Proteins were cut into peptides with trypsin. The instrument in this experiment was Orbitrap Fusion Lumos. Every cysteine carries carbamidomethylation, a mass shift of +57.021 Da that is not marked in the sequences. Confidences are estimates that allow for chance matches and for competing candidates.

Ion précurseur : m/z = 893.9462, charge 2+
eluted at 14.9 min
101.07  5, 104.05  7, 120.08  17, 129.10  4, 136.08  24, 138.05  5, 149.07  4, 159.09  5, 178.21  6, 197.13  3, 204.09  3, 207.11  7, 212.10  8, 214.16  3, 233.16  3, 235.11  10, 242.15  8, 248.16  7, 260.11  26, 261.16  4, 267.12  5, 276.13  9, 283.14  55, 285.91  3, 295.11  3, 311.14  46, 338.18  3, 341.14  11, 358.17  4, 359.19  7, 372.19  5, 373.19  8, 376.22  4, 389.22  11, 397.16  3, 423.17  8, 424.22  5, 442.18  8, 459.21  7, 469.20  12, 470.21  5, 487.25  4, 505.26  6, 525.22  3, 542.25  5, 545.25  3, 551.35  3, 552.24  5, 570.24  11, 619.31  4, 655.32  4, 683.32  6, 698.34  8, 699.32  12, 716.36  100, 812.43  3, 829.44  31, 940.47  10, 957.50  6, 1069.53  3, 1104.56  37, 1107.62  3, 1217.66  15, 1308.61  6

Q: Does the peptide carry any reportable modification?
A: None to report.

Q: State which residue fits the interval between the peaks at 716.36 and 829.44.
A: For a gap of 113.08, the match is leucine or isoleucine (L/I), with residue mass 113.08.

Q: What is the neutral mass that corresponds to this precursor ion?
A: 1785.878 Da, from (m/z − 1.00728) × 2.

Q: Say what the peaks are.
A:
| m/z | ion |
|---|---|
| 716.36 | y6+ |
| 283.14 | a2+ |
| 311.14 | b2+ |
| 1104.56 | y9+ |
| 829.44 | y7+ |
| 260.11 | internal MQ |
| 136.08 | immonium Y |
| 120.08 | immonium F |
| 1217.66 | y10+ |
| 699.32 | y6-NH3+ |
| 570.24 | b4+ |
| 389.22 | internal QIF |
| 341.14 | internal PNE |
| 940.47 | y8-NH3+ |
| 276.13 | internal FQ |
| 442.18 | b3+ |
| 373.19 | internal MQI |
| 212.10 | internal PN |
| 423.17 | internal YMQ |
| 242.15 | internal QI |
| 698.34 | y6-H2O+ |
| 104.05 | immonium M |
| 359.19 | y3-NH3+ |
| 248.16 | y2+ |
| 505.26 | y4+ |
| 683.32 | b5+ |
| 957.50 | y8+ |
| 542.25 | a4+ |
| 267.12 | internal YM-CO |
| 101.07 | immonium Q |
| 376.22 | y3+ |
| 655.32 | a5+ |
| 619.31 | y5+ |
| 261.16 | internal IF |
| 129.10 | y1-H2O+ |
| 487.25 | y4-H2O+ |
| 214.16 | internal QI-CO |
| 812.43 | y7-NH3+ |
| 295.11 | internal YM |
| 233.16 | internal IF-CO |

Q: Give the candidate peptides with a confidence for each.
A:
1) FYMQIFQLPNEQTK [confident]

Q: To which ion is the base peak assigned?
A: The signal at m/z 716.36 is annotated y6+: the last 6 residues (PNEQTK), charge 1+.

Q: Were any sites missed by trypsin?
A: Count: 0.

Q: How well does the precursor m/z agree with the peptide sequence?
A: Compared with the calculated m/z (893.9453), the error amounts to +1.0 ppm.